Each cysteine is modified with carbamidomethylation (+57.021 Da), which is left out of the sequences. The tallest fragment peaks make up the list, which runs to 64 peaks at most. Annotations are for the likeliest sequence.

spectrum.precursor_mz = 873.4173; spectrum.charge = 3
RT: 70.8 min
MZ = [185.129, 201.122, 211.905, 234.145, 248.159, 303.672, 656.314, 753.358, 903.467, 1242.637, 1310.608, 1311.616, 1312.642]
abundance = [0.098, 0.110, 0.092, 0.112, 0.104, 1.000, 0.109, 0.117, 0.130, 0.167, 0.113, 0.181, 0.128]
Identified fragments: [(248.159, "y2 +TK"), (201.122, "b2 +IS")]
Candidate sequences:
#1 ISVADYDQNKTTFDVVVEGSSDTK	60%
Neutral mass: 2617.230 Da

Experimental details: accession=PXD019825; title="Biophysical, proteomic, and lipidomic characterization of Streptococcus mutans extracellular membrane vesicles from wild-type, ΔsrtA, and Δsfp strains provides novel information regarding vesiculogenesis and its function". Organism(s): Streptococcus mutans serotype C. Conditions of this sample: material: cytoplasmic membrane; medium: Terleckyj defined medium; genotype: wild type. The digestion used trypsin. Run on Q Exactive HF.